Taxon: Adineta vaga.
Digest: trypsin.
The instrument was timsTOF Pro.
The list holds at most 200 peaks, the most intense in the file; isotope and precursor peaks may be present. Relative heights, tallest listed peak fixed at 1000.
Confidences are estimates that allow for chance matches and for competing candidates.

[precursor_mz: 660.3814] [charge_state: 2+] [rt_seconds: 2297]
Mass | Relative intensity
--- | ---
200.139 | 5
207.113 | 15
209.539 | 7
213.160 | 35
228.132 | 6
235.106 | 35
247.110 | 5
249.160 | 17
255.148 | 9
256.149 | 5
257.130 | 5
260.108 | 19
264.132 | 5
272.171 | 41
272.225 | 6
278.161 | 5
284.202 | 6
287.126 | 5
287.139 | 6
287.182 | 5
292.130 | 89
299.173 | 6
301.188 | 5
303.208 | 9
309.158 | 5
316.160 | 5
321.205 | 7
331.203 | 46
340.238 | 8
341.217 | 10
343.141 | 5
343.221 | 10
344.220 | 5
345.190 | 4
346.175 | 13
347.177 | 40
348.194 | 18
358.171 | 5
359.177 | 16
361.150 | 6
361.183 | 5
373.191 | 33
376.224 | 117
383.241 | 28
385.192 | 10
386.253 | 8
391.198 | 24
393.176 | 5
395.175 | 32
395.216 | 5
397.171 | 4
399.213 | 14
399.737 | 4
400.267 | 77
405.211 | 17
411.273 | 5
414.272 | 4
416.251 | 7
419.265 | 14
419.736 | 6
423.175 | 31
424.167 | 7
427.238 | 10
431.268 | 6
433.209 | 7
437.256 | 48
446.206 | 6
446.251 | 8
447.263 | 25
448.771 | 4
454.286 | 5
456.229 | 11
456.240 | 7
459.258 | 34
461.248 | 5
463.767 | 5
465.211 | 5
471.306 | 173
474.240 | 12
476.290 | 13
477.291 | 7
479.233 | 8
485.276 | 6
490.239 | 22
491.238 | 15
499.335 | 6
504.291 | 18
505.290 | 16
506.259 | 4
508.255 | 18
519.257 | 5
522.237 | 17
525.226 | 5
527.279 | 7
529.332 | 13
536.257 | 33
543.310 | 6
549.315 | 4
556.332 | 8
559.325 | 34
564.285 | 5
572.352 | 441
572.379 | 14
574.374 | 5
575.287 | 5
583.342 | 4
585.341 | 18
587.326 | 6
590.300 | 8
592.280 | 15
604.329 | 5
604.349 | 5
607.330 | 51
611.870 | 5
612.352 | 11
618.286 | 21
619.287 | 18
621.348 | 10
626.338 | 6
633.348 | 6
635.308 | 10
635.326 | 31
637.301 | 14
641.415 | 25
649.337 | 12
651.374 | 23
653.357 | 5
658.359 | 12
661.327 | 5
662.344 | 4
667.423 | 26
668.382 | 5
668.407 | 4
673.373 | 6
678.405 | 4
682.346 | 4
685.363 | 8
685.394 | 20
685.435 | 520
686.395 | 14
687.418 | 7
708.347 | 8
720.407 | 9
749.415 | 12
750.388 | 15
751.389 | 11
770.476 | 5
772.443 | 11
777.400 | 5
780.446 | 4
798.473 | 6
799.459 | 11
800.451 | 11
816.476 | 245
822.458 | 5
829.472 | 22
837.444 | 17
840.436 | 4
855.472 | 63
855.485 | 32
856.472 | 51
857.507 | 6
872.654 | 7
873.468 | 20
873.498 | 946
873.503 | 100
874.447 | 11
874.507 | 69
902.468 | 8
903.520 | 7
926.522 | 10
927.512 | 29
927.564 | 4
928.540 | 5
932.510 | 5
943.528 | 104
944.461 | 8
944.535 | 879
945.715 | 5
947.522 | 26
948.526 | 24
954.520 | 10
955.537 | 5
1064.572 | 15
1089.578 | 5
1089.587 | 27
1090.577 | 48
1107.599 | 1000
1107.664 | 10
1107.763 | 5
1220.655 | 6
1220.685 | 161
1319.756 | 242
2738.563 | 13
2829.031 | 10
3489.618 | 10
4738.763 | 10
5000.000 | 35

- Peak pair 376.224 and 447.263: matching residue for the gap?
  Taking the difference yields 71.039, in agreement with alanine (A), residue mass 71.037.

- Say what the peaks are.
  272.171: y2; 400.267: y3; 471.306: y4; 572.352: y5; 685.435: y6; 343.221: y6^2+; 816.476: y7; 873.498: y8; 437.256: y8^2+; 944.535: y9; 1107.599: y10; 1220.685: y11; 213.160: b2; 376.224: b3; 447.263: b4; 635.326: b6; 255.148: y2-NH3; 383.241: y3-NH3; 667.423: y6-H2O; 668.407: y6-NH3; 798.473: y7-H2O; 799.459: y7-NH3; 399.737: y7-H2O^2+; 855.485: y8-H2O; 926.522: y9-H2O; 927.512: y9-NH3; 463.767: y9-H2O^2+; 1089.587: y10-H2O; 1090.577: y10-NH3; 419.265: a4; 607.330: a6; 651.374: precursor-H2O^2+; 1319.756: precursor; 200.139: internal AK; 207.113: internal YA-CO; 235.106: internal YA; 260.108: internal AGM; 292.130: internal YAG; 301.188: internal TAK; 348.194: internal LYA; 373.191: internal AGML; 405.211: internal LYAG; 414.272: internal LTAK; 874.507: y8 M+1

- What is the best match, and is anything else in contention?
  VLYAGMLTAKPR
Confidence: firm
Alternatives: none in contention